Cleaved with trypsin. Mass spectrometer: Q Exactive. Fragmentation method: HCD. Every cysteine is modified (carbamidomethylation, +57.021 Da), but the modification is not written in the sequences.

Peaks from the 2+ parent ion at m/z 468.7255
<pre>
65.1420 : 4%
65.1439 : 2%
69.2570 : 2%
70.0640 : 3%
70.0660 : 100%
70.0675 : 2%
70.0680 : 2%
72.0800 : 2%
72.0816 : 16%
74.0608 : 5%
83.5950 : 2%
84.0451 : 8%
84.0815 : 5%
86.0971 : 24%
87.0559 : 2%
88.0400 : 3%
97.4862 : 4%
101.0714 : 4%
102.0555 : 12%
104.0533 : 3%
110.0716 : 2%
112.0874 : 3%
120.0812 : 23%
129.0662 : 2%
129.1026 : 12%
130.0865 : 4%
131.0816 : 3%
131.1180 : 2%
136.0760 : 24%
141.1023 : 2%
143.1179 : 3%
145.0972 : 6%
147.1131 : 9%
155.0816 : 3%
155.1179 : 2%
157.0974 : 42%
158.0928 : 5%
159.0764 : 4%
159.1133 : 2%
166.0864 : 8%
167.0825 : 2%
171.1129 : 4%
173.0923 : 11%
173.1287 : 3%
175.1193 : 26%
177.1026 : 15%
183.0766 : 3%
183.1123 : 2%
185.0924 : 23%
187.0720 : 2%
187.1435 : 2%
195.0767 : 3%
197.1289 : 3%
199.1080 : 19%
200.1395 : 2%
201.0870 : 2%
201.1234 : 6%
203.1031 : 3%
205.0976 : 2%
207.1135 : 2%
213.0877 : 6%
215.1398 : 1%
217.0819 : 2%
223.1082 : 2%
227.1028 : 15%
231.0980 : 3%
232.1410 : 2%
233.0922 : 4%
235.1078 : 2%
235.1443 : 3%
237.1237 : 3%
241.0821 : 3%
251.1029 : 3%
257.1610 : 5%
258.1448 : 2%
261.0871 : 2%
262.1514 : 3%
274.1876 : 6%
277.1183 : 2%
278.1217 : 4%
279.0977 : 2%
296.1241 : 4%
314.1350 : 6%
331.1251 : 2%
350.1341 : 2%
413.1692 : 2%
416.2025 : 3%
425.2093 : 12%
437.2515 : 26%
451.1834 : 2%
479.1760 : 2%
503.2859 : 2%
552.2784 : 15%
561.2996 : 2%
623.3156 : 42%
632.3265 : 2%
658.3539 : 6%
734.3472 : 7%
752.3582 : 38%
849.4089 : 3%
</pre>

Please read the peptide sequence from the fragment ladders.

With a charge of 2+, the precursor at m/z 468.7255 amounts to 935.436 Da as a neutral molecule.

Take water plus a proton (19.018) as the start and read the y series from the C-terminus:
y1 175.1193: +156.1015 = R
y2 274.1876: +99.0683 = V
y3 437.2515: +163.0639 = Y
y4 552.2784: +115.0269 = D
y5 623.3156: +71.0372 = A
y6 752.3582: +129.0426 = E
y7 849.4089: +97.0507 = P
The whole peptide (MH+) lies 87.03 above the last y ion, matching S

b-ion series, N-terminus onward, starting at 1.007 (a proton):
b2 185.0924: +184.0851 = a gap (could be P + S, in either order)
b3 314.1350: +129.0426 = E

The matched peptide is SPEADYVR, calculated mass 935.435 Da.

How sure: 99%
Peak assignments:
70.07  P immonium
72.08  V immonium
84.05  E-H2O immonium
88.04  D immonium
102.06  E immonium
112.09  R-NH3 immonium
136.08  Y immonium
157.10  a2
158.09  y1-NH3
159.08  int AD-CO
167.08  b2-H2O
173.09  int EA-CO
175.12  y1
183.08  int EA-H2O
185.09  b2
187.07  int AD
199.11  int PE-CO
201.09  int EA
227.10  int PE
251.10  int DY-CO
257.16  y2-NH3
274.19  y2
279.10  int DY
296.12  b3-H2O
314.14  b3
350.13  int ADY
413.17  int PEAD
416.20  y7-H2O^2+
425.21  y7^2+
437.25  y3
479.18  int EADY
552.28  y4
623.32  y5
734.35  y6-H2O
752.36  y6
849.41  y7